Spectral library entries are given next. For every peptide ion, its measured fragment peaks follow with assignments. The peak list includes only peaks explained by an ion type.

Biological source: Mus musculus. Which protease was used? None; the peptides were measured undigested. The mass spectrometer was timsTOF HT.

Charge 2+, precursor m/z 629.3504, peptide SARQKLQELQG
242.1505: 16.50 "internal-LQ"
398.2255: 15.10 "b7-NH3++"
443.2387: 16.07 "b4"
446.2230: 18.13 "y4"
462.2564: 14.35 "b8-H2O++"
471.2636: 45.31 "b8++"
519.2903: 14.67 "b9-NH3++"
527.8069: 100.00 "b9++"
556.2797: 21.58 "y5-H2O"
571.3314: 29.78 "b5"
582.8285: 18.89 "b10-H2O++"
591.8340: 95.36 "b10++"
620.3512: 18.67 "p-H2O++"
620.8414: 98.49 "p-NH3++"
656.4186: 15.53 "a6"
684.4181: 97.73 "b6"
795.4609: 11.65 "b7-NH3"
797.4516: 15.53 "y7-H2O"
812.4669: 18.02 "b7"
941.5191: 53.96 "b8"
1054.6089: 16.19 "b9"
Conf.: very strong